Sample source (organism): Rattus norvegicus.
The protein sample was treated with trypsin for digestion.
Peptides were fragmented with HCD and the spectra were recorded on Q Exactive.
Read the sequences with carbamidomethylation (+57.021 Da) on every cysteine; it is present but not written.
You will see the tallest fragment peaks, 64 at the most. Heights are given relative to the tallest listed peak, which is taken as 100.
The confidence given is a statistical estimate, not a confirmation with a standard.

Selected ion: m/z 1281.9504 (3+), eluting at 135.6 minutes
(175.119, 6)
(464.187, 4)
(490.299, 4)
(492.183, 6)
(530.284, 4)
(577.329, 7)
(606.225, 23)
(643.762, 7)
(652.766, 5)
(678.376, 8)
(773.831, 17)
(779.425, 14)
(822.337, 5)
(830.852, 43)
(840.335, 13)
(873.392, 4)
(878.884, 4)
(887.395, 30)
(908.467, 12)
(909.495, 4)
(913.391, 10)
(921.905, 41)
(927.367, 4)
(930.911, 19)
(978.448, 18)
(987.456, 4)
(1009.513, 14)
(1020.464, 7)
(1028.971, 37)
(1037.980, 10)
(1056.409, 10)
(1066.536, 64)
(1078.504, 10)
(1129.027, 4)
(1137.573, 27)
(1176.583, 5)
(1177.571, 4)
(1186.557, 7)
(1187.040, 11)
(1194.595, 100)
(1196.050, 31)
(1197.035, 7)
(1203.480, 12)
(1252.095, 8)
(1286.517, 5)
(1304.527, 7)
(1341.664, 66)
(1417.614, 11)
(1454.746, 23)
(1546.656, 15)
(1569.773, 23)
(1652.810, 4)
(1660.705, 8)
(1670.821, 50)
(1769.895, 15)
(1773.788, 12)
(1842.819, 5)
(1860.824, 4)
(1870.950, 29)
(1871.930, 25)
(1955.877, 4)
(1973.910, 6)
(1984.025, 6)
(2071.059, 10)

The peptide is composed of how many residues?
35 amino acid residues.

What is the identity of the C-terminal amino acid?
Residue: arginine (R).

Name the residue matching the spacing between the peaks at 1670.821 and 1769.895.
Subtraction gives 99.074, which matches the residue mass of valine (V) (99.068).

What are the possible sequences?
* (pyro)-QENHNPHSEFTLENLSITVTDLFGAGTETTSTTLR: secure

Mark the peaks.
175.119 is y1; 464.187 is b8++; 490.299 is y4; 492.183 is b4; 577.329 is y5; 606.225 is b5; 643.762 is b11-H2O++; 652.766 is b11++; 678.376 is y6; 773.831 is b13++; 779.425 is y7; 830.852 is b14++; 840.335 is b7; 878.884 is b15-NH3++; 887.395 is b15++; 908.467 is y8; 921.905 is b16-H2O++; 927.367 is b8; 930.911 is b16++; 978.448 is b17-H2O++; 987.456 is b17++; 1009.513 is y9; 1028.971 is b18-H2O++; 1037.980 is b18++; 1056.409 is b9; 1066.536 is y10; 1078.504 is b19-H2O++; 1129.027 is b20-H2O++; 1137.573 is y11; 1176.583 is y12-H2O; 1177.571 is y12-NH3; 1187.040 is b21-NH3++; 1194.595 is y12; 1203.480 is b10; 1252.095 is b22++; 1286.517 is b11-H2O; 1304.527 is b11; 1341.664 is y13; 1417.614 is b12; 1454.746 is y14; 1546.656 is b13; 1569.773 is y15; 1652.810 is y16-H2O; 1660.705 is b14; 1670.821 is y16; 1769.895 is y17; 1773.788 is b15; 1842.819 is b16-H2O; 1860.824 is b16; 1870.950 is y18; 1955.877 is b17-H2O; 1973.910 is b17; 1984.025 is y19; 2071.059 is y20

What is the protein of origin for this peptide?
Cytochrome P450 2C6 (Cyp2c6, P05178), residues 273 to 307 (other genes whose proteins hold it: 1).

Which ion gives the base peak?
The peak at m/z 1194.595 is assigned to y12, which represents the last 12 residues (GAGTETTSTTLR), charge 1+.

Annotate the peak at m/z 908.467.
m/z 908.467 is y8: the last 8 residues (ETTSTTLR), charge 1+.